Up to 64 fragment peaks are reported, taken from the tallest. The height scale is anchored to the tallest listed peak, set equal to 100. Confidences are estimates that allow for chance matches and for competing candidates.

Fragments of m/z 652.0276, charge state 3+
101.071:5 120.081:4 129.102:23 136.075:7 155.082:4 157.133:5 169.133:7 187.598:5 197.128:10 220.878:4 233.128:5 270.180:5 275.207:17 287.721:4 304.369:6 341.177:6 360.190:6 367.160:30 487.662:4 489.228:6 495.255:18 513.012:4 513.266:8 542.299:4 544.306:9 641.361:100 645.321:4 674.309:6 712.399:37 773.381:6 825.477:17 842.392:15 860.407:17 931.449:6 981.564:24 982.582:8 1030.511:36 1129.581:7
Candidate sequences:
- VPYVEGQSIGVIAPGPDKK (98%)
Modifications: none | Chemical formula: C89H144N22O27 | Monoisotopic mass: 1953.0571 Da | Mass error: +2.0 ppm | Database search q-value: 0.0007 | Observed mass: 1953.061 Da | Residues the ladder does not order: V1-P2, V4-G6, G15-D17
Peaks accounted for:
- 641.361: y6
- 712.399: y7
- 1030.511: b10
- 367.160: internal PGPD
- 981.564: y10
- 129.102: y1-H2O
- 495.255: internal PGPDK
- 825.477: y8
- 860.407: b8
- 275.207: y2
- 842.392: b8-H2O
- 197.128: b2
- 544.306: y5
- 1129.581: b11
- 169.133: a2
- 136.075: immonium Y
- 773.381: b7
- 341.177: internal PDK
- 674.309: internal PYVEGQ
- 360.190: b3
- 270.180: internal IGV
- 101.071: immonium Q
- 155.082: internal PG
- 645.321: b6

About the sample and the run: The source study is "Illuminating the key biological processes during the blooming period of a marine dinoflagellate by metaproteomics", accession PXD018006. The material is from Prorocentrum donghaiense. Experimental condition: material: cells (field phytoplankton); setting: coastal sea, dinoflagellate bloom area; extract: tryptic peptides, high-pH reversed-phase fraction. Digestion of the proteins employed trypsin. Fragmentation was carried out by HCD, with Q Exactive HF as the instrument.